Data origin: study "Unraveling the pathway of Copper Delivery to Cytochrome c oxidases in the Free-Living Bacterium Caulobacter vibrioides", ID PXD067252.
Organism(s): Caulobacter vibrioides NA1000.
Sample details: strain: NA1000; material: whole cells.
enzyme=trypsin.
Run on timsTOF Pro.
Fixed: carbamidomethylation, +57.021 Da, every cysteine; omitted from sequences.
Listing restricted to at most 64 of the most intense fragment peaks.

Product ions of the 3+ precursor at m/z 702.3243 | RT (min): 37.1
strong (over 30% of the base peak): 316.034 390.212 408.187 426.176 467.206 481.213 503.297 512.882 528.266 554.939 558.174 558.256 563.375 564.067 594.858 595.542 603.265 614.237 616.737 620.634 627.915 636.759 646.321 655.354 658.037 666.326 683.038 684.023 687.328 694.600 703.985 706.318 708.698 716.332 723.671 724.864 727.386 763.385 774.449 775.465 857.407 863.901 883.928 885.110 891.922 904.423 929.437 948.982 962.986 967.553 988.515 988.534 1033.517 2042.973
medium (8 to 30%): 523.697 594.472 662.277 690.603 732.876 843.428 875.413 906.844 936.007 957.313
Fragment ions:
y3: 390.212
y4: 503.297
y7: 774.449
y9: 988.534
b5: 467.206
b6: 614.237
b10^2+: 523.697
b12^2+: 616.737
Ranked matches:
1. SGHQGM[Oxidation]PMGM[Oxidation]ADVATVLWGK: weak, 50%
2. SGHQGM[Oxidation]PM[Oxidation]GMADVATVLWGK: very weak, 35%
Positional isomers that this scan does not fully resolve.
Organism: Caulobacter vibrioides
Observed mass: 2103.951 Da